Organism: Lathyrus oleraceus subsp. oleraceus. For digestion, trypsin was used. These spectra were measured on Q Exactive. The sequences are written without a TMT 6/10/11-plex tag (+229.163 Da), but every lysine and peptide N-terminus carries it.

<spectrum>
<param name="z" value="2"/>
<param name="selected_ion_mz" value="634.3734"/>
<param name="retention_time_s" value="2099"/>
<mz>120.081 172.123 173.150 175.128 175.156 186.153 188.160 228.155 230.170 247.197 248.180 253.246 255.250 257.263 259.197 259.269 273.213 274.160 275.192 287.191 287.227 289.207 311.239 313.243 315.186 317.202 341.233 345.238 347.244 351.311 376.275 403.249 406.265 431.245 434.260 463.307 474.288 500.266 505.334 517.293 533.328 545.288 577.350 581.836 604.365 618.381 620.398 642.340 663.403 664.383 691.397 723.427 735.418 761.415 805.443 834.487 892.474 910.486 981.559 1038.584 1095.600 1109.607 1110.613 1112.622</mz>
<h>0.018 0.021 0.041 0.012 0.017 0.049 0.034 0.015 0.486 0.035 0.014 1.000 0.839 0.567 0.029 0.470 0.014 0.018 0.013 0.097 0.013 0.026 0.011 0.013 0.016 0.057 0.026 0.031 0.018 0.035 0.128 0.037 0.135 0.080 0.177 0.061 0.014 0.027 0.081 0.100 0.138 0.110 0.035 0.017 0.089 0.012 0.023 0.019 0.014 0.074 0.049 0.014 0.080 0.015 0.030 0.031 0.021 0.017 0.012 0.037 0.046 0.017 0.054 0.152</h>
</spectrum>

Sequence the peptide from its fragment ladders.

The uncharged mass of the precursor at m/z 634.3734 (2+) is 1266.732 Da.

Reading from the C-terminal end, the y series starts at water plus a proton (19.018):
y1 376.275: +357.257 = K(+229.16)
y2 463.307: +87.032 = S
y3 577.350: +114.043 = N
y4 664.383: +87.033 = S
y5 735.418: +71.035 = A
y6 834.487: +99.069 = V
y7 981.559: +147.072 = F
From: last y ion; to: whole peptide (MH+); difference: 286.18 = G with the terminal +229.16

b ions read from the N-terminal end; the starting point is a proton (1.007):
b1 287.191: +286.184 = G with the terminal +229.16
b2 434.260: +147.069 = F
b3 533.328: +99.068 = V
b4 604.365: +71.037 = A
b5 691.397: +87.032 = S
b6 805.443: +114.046 = N
b7 892.474: +87.031 = S
From the last b ion up to MH+ less water: 357.25 = K(+229.16)

The peptide comes out as GFVASNSK, calculated mass 1266.734 Da.

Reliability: 0.99
Identified fragments:
imm(F) 120.081
whole tag 230.170
a1 259.197
b1 287.191
y1 376.275
a2 406.265
b2 434.260
y2 463.307
a3 505.334
b3 533.328
y3 577.350
b4 604.365
a5 663.403
y4 664.383
b5 691.397
y5 735.418
b6 805.443
y6 834.487
b7 892.474
y7 981.559